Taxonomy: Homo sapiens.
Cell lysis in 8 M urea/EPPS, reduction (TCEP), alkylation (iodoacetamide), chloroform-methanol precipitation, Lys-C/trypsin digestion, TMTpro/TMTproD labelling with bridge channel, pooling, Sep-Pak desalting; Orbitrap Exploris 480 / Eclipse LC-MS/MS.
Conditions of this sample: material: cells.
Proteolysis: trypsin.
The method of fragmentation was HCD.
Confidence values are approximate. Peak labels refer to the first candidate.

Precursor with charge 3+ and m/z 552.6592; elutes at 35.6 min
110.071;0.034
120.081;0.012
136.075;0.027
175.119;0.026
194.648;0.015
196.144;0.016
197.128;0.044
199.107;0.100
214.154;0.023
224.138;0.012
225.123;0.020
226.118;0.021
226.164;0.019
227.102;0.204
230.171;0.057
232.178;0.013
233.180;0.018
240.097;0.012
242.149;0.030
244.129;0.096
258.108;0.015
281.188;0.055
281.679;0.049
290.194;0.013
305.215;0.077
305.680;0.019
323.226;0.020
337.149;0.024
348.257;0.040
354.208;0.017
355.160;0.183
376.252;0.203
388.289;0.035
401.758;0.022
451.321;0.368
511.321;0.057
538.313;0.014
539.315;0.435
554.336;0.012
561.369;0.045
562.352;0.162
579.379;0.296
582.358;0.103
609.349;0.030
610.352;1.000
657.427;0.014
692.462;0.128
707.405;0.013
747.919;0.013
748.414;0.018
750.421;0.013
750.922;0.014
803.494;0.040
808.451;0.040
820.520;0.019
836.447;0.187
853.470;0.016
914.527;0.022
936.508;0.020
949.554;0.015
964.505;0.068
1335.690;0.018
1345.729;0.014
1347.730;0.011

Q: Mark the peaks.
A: 451.321 y1; 226.164 y1++; 579.379 y2; 290.194 y2++; 692.462 y3; 820.520 y4; 376.252 b1; 539.315 b2; 610.352 b3; 707.405 b4; 836.447 b5; 964.505 b6; 561.369 y2-H2O; 562.352 y2-NH3; 281.679 y2-NH3++; 803.494 y4-NH3; 348.257 a1; 511.321 a2; 582.358 a3; 808.451 a5; 936.508 a6; 199.107 int PE-CO; 214.154 int QL-CO; 227.102 int PE; 240.097 int EQ-H2O; 242.149 int QL; 258.108 int EQ; 337.149 int PEQ-H2O; 355.160 int PEQ; 136.075 immonium Y; 305.215 tag ion

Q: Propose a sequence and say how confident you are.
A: [+304.2071]-AYAPEQLQK[+304.2071]
Estimated confidence: 99%

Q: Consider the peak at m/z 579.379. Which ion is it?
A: The peak at m/z 579.379 is the ion y2, which here means the last 2 residues (QK), charge 1+.

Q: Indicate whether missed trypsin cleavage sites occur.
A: Zero.

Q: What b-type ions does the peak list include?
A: b1, b2, b3, b4, b5 and b6.

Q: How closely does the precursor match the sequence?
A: theoretical_mz=552.6586; error=+1.1 ppm.